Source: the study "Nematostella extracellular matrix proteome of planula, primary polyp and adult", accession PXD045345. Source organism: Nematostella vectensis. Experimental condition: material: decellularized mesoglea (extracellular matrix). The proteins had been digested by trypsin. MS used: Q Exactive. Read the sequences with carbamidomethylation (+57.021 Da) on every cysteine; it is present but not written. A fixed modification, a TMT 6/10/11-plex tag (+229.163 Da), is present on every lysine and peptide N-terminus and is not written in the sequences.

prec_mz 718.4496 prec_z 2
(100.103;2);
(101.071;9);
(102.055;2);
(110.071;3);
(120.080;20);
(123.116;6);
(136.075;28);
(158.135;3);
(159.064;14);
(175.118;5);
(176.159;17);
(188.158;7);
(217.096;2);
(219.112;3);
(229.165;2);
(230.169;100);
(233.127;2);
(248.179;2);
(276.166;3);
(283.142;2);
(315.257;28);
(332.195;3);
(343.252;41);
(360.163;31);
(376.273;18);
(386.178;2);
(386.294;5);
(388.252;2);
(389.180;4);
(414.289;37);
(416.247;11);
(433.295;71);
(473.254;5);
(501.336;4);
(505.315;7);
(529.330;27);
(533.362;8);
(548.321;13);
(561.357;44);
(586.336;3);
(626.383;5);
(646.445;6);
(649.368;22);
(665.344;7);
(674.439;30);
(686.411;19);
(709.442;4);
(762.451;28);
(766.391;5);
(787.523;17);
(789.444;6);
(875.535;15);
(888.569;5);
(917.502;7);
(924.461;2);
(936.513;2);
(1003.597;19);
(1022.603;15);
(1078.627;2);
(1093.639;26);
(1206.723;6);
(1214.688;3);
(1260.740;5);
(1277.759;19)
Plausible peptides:
* IAFILTDGK (0.99)
Elemental formula: C62[13C]8H116N12[15N]2O17; Calculated monoisotopic mass: 1434.8852 Da; Matched intensity: 66%; Backbone bonds with an ion: 8 of 8; Protein match: VWFA domain-containing protein (NEMVEDRAFT_v1g94121, A7RUS5); Organism: Nematostella vectensis; Precursor neutral mass: 1434.885 Da; Order taken from the database: none
Fragment ions:
376.273,y1
433.295,y2
548.321,y3
649.368,y4
762.451,y5
875.535,y6
1022.603,y7
1093.639,y8
343.252,b1
414.289,b2
561.357,b3
674.439,b4
787.523,b5
888.569,b6
1003.597,b7
315.257,a1
386.294,a2
533.362,a3
646.445,a4
709.442,p-H2O^2+
219.112,internal AF
332.195,internal AFI
120.080,F immonium
230.169,intact tag